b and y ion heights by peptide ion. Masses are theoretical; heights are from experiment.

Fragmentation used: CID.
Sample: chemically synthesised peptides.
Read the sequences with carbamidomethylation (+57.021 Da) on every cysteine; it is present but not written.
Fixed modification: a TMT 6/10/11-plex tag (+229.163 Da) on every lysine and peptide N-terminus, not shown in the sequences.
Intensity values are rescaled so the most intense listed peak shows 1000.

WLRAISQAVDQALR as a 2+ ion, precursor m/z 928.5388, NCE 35
359.240;20 <y3>
386.719;20 <y7(2+)>
416.250;70 <b1>
487.299;690 <y4>
529.334;70 <b2>
542.827;30 <b7(2+)>
550.807;10 <y10(2+)>
578.345;60 <b8(2+)>
586.325;30 <y11(2+)>
602.326;70 <y5>
627.880;40 <b9(2+)>
664.376;30 <y12(2+)>
685.435;440 <b3>
701.394;40 <y6>
720.918;40 <y13(2+)>
749.422;280 <b11(2+)>
756.472;60 <b4>
772.431;60 <y7>
784.941;170 <b12(2+)>
841.483;220 <b13(2+)>
869.556;80 <b5>
900.490;630 <y8>
956.588;30 <b6>
987.522;80 <y9>
1084.646;50 <b7>
1100.606;70 <y10>
1155.684;50 <b8>
1171.643;160 <y11>
1254.752;60 <b9>
1327.744;10 <y12>
1369.779;1000 <b10>
1497.838;30 <b11>
1568.875;30 <b12>
1681.959;110 <b13>

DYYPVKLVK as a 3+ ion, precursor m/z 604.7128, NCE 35
345.197;250 <b1>
376.276;300 <y1>
473.347;200 <y4(2+)>
475.344;230 <y2>
508.260;220 <b2>
522.881;20 <y5(2+)>
571.407;1000 <y6(2+)>
588.428;240 <y3>
612.855;350 <b6(2+)>
652.939;240 <y7(2+)>
669.397;470 <b7(2+)>
671.324;390 <b3>
718.931;450 <b8(2+)>
734.471;730 <y8(2+)>
768.377;20 <b4>
867.445;90 <b5>
945.686;60 <y4>
1044.755;10 <y5>
1141.807;40 <y6>
1224.703;10 <b6>

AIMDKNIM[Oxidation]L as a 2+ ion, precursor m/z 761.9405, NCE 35
301.207;139 <b1>
414.291;139 <b2>
489.778;28 <y6(2+)>
509.312;83 <b5(2+)>
545.332;139 <b3>
566.333;361 <b6(2+)>
622.875;611 <b7(2+)>
660.359;833 <b4>
696.393;1000 <b8(2+)>
863.522;472 <y5>
978.549;56 <y6>
1017.617;28 <b5>
1109.590;111 <y7>
1131.660;56 <b6>
1222.674;83 <y8>
1244.744;56 <b7>

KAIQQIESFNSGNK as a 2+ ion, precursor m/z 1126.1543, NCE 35
376.276;76 <y1>
490.319;76 <y2>
547.340;139 <y3>
556.283;25 <y8(2+)>
587.428;532 <b1>
634.372;342 <y4>
635.400;38 <b7(2+)>
658.465;279 <b2>
678.916;25 <b8(2+)>
748.415;342 <y5>
752.450;63 <b9(2+)>
771.549;405 <b3>
809.472;51 <b10(2+)>
832.944;38 <y13(2+)>
881.499;25 <b12(2+)>
895.484;253 <y6>
899.608;354 <b4>
938.520;89 <b13(2+)>
982.516;1000 <y7>
1027.666;481 <b5>
1111.558;329 <y8>
1140.750;354 <b6>
1224.642;304 <y9>
1269.793;759 <b7>
1352.701;203 <y10>
1356.825;253 <b8>
1480.759;443 <y11>
1503.894;279 <b9>
1593.843;266 <y12>
1617.937;291 <b10>
1664.880;544 <y13>
1704.969;203 <b11>
1761.990;76 <b12>
1876.033;190 <b13>

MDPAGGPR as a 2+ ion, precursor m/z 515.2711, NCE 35
361.211;20 <b1>
476.238;1000 <b2>
554.305;1000 <y6>
644.328;30 <b4>
669.331;20 <y7>
701.349;30 <b5>
758.370;50 <b6>

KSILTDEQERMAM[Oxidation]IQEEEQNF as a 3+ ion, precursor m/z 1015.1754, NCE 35
337.734;16 <b2(2+)>
394.276;16 <b3(2+)>
408.188;16 <y3>
450.818;33 <b4(2+)>
501.342;33 <b5(2+)>
558.855;197 <b6(2+)>
587.428;33 <b1>
623.376;82 <b7(2+)>
666.273;16 <y5>
687.406;66 <b8(2+)>
751.927;115 <b9(2+)>
771.340;66 <y12(2+)>
787.544;33 <b3>
795.316;66 <y6>
829.978;115 <b10(2+)>
895.498;279 <b11(2+)>
900.628;262 <b4>
923.374;131 <y7>
931.016;1000 <b12(2+)>
1004.534;16 <b13(2+)>
1036.458;33 <y8>
1061.076;459 <b14(2+)>
1116.703;164 <b6>
1125.105;426 <b15(2+)>
1183.494;16 <y9>
1189.627;590 <b16(2+)>
1245.745;66 <b7>
1254.148;328 <b17(2+)>
1254.531;476 <y10>
1318.669;721 <b18(2+)>
1373.804;49 <b8>
1382.698;476 <b19(2+)>
1385.571;16 <y11>
1439.720;49 <b20(2+)>
1502.847;33 <b9>
1541.672;16 <y12>
1927.816;16 <y15>

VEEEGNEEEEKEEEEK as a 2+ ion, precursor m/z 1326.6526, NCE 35
376.276;50 <y1>
458.281;110 <b2>
505.318;110 <y2>
587.324;130 <b3>
634.361;130 <y3>
716.366;200 <b4>
763.404;120 <y4>
773.388;30 <b5>
818.920;30 <y9(2+)>
887.431;90 <b6>
892.446;90 <y5>
940.462;30 <y11(2+)>
945.454;30 <b12(2+)>
968.973;50 <y12(2+)>
1009.976;70 <b13(2+)>
1016.473;180 <b7>
1033.494;150 <y13(2+)>
1074.497;10 <b14(2+)>
1098.016;170 <y14(2+)>
1139.018;170 <b15(2+)>
1145.516;180 <b8>
1249.704;1000 <y6>
1274.559;170 <b9>
1378.747;160 <y7>
1403.601;170 <b10>
1507.789;150 <y8>
1636.832;140 <y9>
1760.859;70 <b11>
1765.874;30 <y10>
1879.917;20 <y11>
1889.902;80 <b12>
1936.939;110 <y12>

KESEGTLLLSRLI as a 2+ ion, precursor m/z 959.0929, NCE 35
401.287;30 <y3>
488.319;40 <y4>
545.811;140 <b6(2+)>
557.845;40 <y10(2+)>
587.428;280 <b1>
601.403;180 <y5>
602.353;350 <b7(2+)>
658.895;430 <b8(2+)>
665.882;20 <y12(2+)>
714.487;120 <y6>
715.437;470 <b9(2+)>
716.471;280 <b2>
758.953;80 <b10(2+)>
803.503;90 <b3>
827.571;120 <y7>
837.004;490 <b11(2+)>
893.546;1000 <b12(2+)>
928.619;190 <y8>
932.545;520 <b4>
985.640;410 <y9>
989.567;30 <b5>
1090.615;80 <b6>
1114.683;80 <y10>
1201.715;300 <y11>
1203.698;120 <b7>
1316.783;190 <b8>
1330.758;140 <y12>
1429.867;110 <b9>
1516.899;30 <b10>

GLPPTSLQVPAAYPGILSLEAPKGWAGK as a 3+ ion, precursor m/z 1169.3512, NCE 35
374.221;33 <y5(2+)>
376.276;267 <y1>
400.276;200 <b2>
433.297;100 <y2>
504.334;133 <y3>
552.850;67 <y6(2+)>
601.377;200 <y7(2+)>
636.895;233 <y8(2+)>
690.414;133 <y4>
695.429;167 <b5>
701.416;100 <y9(2+)>
747.435;200 <y5>
757.958;133 <y10(2+)>
782.461;200 <b6>
801.474;167 <y11(2+)>
858.016;133 <y12(2+)>
895.545;167 <b7>
914.558;233 <y13(2+)>
943.069;233 <y14(2+)>
991.596;867 <y15(2+)>
1023.604;567 <b8>
1073.127;300 <y16(2+)>
1104.693;333 <y6>
1108.646;300 <y17(2+)>
1122.672;1000 <b9>
1144.164;133 <y18(2+)>
1192.691;834 <y19(2+)>
1201.746;667 <y7>
1219.725;67 <b10>
1242.225;300 <y20(2+)>
1272.783;400 <y8>
1290.762;167 <b11>
1306.254;133 <y21(2+)>
1361.799;267 <b12>
1362.796;233 <y22(2+)>
1401.825;300 <y9>
1406.312;233 <y23(2+)>
1408.820;133 <b24(2+)>
1456.836;100 <y24(2+)>
1501.860;100 <b25(2+)>
1505.363;100 <y25(2+)>
1514.910;100 <y10>
1524.862;400 <b13>
1537.378;133 <b26(2+)>
1553.889;700 <y26(2+)>
1565.889;167 <b27(2+)>
1601.942;167 <y11>
1610.431;67 <y27(2+)>
1621.915;33 <b14>
1678.937;33 <b15>
1715.026;100 <y12>
1792.021;67 <b16>
1982.184;233 <y15>

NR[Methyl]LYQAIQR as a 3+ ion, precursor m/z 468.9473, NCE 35
175.119;230 <y1>
208.634;20 <y3(2+)>
244.153;10 <y4(2+)>
257.669;90 <b2(2+)>
303.178;110 <y2>
308.182;40 <y5(2+)>
314.211;90 <b3(2+)>
344.213;60 <b1>
389.714;20 <y6(2+)>
395.742;110 <b4(2+)>
416.262;180 <y3>
446.256;160 <y7(2+)>
459.772;270 <b5(2+)>
487.299;570 <y4>
495.290;430 <b6(2+)>
514.330;10 <b2>
531.314;40 <y8(2+)>
551.832;1000 <b7(2+)>
615.357;610 <y5>
627.414;30 <b3>
778.421;130 <y6>
790.477;30 <b4>
891.505;50 <y7>
989.573;50 <b6>
1102.657;20 <b7>